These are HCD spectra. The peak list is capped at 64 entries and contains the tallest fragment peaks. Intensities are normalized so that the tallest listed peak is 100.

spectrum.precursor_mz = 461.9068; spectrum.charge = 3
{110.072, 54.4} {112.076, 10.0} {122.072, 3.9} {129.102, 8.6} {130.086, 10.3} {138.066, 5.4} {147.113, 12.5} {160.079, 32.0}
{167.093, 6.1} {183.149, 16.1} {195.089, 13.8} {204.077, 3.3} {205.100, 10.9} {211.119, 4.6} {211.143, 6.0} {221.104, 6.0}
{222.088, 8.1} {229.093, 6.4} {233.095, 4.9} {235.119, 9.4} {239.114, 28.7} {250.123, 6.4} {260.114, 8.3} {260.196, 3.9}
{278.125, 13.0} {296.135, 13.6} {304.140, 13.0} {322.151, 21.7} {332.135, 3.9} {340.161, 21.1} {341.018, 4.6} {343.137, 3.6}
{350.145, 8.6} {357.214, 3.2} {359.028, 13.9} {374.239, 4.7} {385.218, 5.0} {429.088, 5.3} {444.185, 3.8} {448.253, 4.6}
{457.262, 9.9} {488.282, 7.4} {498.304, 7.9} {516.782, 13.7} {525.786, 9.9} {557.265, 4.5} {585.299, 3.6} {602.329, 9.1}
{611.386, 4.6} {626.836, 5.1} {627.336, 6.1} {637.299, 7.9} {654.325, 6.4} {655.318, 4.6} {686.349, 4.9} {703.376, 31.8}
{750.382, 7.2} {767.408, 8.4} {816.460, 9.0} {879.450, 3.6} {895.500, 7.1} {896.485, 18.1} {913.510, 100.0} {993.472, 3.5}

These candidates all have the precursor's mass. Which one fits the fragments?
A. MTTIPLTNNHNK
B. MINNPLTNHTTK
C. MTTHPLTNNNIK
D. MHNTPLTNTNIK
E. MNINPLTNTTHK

MTTHPLTNNNIK, listed as C.

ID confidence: 0.99
Ions assigned: 110.072: imm(H), 129.102: y1-18, 130.086: y1-17, 147.113: y1, 183.149: int PL-28, 205.100: a2, 211.119: int TH-28, 211.143: int PL, 221.104: int TH-18, 229.093: int NN, 233.095: b2, 235.119: int HP, 239.114: int TH, 260.196: y2, 322.151: int TTH-18, 340.161: int TTH, 343.137: int NNN, 357.214: y3-17, 374.239: y3, 444.185: int TNNN, 448.253: y8-18^2, 457.262: y8^2, 488.282: y4, 516.782: y9-18^2, 525.786: y9^2, 585.299: y5-17, 602.329: y5, 626.836: y11^2, 627.336: y11^2 13C, 686.349: y6-17, 703.376: y6, 816.460: y7, 895.500: y8-18, 896.485: y8-17, 913.510: y8